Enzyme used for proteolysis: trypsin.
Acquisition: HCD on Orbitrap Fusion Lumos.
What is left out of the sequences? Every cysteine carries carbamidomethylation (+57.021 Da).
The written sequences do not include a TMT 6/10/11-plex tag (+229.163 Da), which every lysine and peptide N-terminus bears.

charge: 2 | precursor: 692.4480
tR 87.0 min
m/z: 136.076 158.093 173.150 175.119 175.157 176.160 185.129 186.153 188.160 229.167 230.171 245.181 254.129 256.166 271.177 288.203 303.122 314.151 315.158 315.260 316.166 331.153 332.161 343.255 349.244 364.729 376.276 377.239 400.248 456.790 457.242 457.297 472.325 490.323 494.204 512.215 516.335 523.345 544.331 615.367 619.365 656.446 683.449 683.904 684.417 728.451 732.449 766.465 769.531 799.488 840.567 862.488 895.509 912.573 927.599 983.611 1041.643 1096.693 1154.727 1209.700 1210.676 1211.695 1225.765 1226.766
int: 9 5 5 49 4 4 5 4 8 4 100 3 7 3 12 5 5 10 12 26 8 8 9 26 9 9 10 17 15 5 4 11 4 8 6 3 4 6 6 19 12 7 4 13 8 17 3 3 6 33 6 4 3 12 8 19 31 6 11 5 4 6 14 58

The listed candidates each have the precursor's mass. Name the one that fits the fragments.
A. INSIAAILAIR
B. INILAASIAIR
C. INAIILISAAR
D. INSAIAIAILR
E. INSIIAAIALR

Candidate D: INSAIAIAILR. Ion types: b and y; matched: 14 for A, 10 for B, 5 for C, 17 for D and 11 for E.

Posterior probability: 0.99
Ion assignments:
- y1-NH3, 158.093
- y1, 175.119
- internal AI, 185.129
- whole tag, 230.171
- internal AIA, 256.166
- y2-NH3, 271.177
- y2, 288.203
- a1, 315.260
- b1, 343.255
- b2, 457.297
- y4, 472.325
- a3, 516.335
- b3, 544.331
- b4, 615.367
- y6, 656.446
- prec-H2O²⁺, 683.449
- b5, 728.451
- y7, 769.531
- b6, 799.488
- y8, 840.567
- b7, 912.573
- y9, 927.599
- b8, 983.611
- y10, 1041.643
- b9, 1096.693